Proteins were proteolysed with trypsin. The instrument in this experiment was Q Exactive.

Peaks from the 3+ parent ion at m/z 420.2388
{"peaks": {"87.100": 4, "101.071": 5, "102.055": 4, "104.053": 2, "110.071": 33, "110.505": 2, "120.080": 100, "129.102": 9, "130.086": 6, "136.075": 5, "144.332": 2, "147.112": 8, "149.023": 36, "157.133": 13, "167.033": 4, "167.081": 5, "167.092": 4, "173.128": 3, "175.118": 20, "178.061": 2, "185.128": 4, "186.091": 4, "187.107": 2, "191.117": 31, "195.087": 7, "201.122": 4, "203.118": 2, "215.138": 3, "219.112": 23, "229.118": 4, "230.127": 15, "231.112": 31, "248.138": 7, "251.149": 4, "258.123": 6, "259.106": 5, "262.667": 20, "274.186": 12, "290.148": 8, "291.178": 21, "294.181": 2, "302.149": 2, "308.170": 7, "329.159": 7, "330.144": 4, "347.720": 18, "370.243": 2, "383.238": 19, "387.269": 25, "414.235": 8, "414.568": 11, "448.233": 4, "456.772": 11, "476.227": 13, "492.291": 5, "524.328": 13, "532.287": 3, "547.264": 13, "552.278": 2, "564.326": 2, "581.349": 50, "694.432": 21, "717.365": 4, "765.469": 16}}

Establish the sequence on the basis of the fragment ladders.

The precursor at m/z 420.2388 with charge 3+ has a neutral mass of 1257.695 Da.

The y ladder begins at 19.018 (water plus a proton) and is read from the C-terminus:
y1 175.118: +156.100 = R
y2 274.186: +99.068 = V
y3 387.269: +113.083 = L/I
y4 524.328: +137.059 = H
y5 581.349: +57.021 = G
y6 694.432: +113.083 = L/I
y7 765.469: +71.037 = A
Mass difference, last y ion to MH+: 493.23 = an open gap

So far the sequence reads (493.23 Da)ALGHLVR, with masses in place of the unread parts. L is written for L/I.

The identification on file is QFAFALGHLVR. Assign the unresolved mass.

- QFAF: calculated 493.233, observed 493.23
Total: 1257.698 Da calculated, 1257.695 Da from the precursor.

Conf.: 0.99
Fragment assignments: y1 (175.118), y2 (274.186), y3 (387.269), y4 (524.328), y4 2+ (262.667), y5 (581.349), y5 2+ (291.178), y6 (694.432), y6 2+ (347.720), y7 (765.469), y7 2+ (383.238), y8 2+ (456.772), y9 2+ (492.291), y3-NH3 (370.243), y5-NH3 (564.326), b2-H2O (258.123), b2-NH3 (259.106), b3-H2O (329.159), b3-NH3 (330.144), b4-H2O (476.227), b5-H2O (547.264), b7-H2O (717.365), a1 (101.071), a2 (248.138), precursor-H2O 3+ (414.235), internal-AL-CO (157.133), internal-GH-CO (167.092), internal-AL (185.128), internal-FA-CO (191.117), internal-GH (195.087), internal-FA (219.112), internal-HL (251.149), internal-AFA (290.148), internal-LGH (308.170), immonium H (110.071), immonium F (120.080), precursor-H2O 3+ iso1 (414.568)